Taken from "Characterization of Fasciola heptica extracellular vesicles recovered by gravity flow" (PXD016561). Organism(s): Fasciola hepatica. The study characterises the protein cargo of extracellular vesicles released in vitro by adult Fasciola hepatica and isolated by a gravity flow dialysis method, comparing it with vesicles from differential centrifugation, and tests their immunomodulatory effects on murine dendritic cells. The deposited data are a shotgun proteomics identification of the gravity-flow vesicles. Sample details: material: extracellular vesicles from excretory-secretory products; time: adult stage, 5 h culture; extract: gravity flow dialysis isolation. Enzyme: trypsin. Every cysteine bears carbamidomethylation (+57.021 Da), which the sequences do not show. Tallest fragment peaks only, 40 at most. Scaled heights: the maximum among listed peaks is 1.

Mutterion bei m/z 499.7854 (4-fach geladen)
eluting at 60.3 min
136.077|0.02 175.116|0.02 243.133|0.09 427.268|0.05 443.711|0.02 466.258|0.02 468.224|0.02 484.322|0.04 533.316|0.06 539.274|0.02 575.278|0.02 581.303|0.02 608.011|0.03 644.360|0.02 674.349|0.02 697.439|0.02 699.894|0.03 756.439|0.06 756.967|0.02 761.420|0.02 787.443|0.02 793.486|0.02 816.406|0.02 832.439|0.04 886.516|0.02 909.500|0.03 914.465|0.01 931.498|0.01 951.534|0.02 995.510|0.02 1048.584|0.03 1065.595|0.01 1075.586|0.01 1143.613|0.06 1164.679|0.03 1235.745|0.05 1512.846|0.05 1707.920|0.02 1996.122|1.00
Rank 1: RRGDLYAVPDNVRPVLR
Assignment confidence: 0.99
Mass error: -0.1 ppm; Backbone bonds with an ion: 8 of 16; From protein: Myoferlin (D915_000973, A0A4E0RXP6); Location: 775-791
Assigned peaks:
175.116 y(1)
484.322 y(4)
427.268 y(7)++
1065.595 y(9)
533.316 y(9)++
1164.679 y(10)
1235.745 y(11)
699.894 y(12)++
756.439 y(13)++
243.133 b(4)++
761.420 b(6)
832.439 b(7)
931.498 b(8)
466.258 b(8)++
1143.613 b(10)
608.011 b(16)+++
951.534 y(8)-NH3
1048.584 y(9)-NH3
468.224 b(4)-NH3
1996.122 precursor
136.077 Imm-Y